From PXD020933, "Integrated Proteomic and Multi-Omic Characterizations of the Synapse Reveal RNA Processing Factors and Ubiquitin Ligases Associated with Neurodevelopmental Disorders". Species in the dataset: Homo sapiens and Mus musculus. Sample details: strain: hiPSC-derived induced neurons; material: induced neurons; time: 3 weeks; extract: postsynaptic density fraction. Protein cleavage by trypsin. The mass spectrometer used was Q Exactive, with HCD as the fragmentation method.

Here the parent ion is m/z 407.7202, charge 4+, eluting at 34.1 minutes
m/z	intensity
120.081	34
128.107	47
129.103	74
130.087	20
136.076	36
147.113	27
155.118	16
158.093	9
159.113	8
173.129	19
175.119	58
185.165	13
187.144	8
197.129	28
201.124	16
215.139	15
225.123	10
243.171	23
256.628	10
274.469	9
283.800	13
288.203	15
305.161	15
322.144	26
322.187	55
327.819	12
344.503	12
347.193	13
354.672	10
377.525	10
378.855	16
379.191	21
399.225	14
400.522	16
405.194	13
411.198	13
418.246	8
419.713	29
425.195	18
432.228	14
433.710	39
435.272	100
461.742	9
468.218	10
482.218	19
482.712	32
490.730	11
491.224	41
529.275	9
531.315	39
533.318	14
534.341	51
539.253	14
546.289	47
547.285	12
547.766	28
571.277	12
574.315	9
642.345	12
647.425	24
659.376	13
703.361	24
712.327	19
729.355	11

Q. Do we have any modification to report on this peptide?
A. Yes; deamidation on N8.

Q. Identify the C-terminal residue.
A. Arginine (R)

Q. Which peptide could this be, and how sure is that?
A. KREDAEHN(deam)LVLFR, 98%

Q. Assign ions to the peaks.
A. 120.081 [imm(F)] | 158.093 [y1-NH3] | 175.119 [y1] | 256.628 [b4-NH3++] | 305.161 [y2-NH3] | 322.187 [y2] | 327.819 [b8+++] | 418.246 [y3-NH3] | 425.195 [b7-NH3++] | 433.710 [b7++] | 435.272 [y3] | 482.218 [b8-H2O++] | 482.712 [b8-NH3++] | 491.224 [b8++] | 529.275 [b4] | 534.341 [y4] | 539.253 [b9-NH3++] | 547.766 [b9++] | 647.425 [y5] | 712.327 [b6-NH3] | 729.355 [b6]